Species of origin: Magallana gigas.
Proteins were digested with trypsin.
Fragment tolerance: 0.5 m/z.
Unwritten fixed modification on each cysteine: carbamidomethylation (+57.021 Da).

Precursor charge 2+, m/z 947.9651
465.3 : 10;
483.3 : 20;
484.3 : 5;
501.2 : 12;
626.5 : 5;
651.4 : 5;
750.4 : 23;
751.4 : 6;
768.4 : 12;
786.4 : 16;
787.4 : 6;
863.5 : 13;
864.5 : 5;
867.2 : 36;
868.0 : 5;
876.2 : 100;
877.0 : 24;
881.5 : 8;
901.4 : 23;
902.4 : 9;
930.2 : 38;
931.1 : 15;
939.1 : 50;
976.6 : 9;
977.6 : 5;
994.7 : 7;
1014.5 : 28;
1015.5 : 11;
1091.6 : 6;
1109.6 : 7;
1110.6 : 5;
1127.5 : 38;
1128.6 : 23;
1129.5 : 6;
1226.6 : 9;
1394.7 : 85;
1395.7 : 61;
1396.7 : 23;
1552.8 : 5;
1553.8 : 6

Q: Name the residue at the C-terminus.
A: Lysine, i.e. K.

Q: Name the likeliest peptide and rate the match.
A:
#1 GSPTGTPAVIIDCGTGYTK (confidence 0.99)

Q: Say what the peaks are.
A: b6-H2O (483.3), b6-H2O 13C (484.3), b6 (501.2), y6 (626.5), b8-H2O (651.4), b9-H2O (750.4), b9-H2O 13C (751.4), b9 (768.4), y7 (786.4), y7 13C (787.4), b10-H2O (863.5), b10-H2O 13C (864.5), y17++ (876.2), b10 (881.5), y8 (901.4), y8 13C (902.4), p-H2O++ (939.1), b11-H2O (976.6), b11-H2O 13C (977.6), b11 (994.7), y9 (1014.5), y9 13C (1015.5), b12-H2O (1091.6), y10 (1127.5), y10 13C (1128.6), y11 (1226.6), y13 (1394.7), y13 13C (1395.7), y15 (1552.8), y15 13C (1553.8)

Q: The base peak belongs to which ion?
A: m/z 876.2 = y17++; the last 17 residues (PTGTPAVIIDCGTGYTK), charge 2+.

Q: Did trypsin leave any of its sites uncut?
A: No missed cleavages.

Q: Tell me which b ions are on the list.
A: b6, b9, b10 and b11.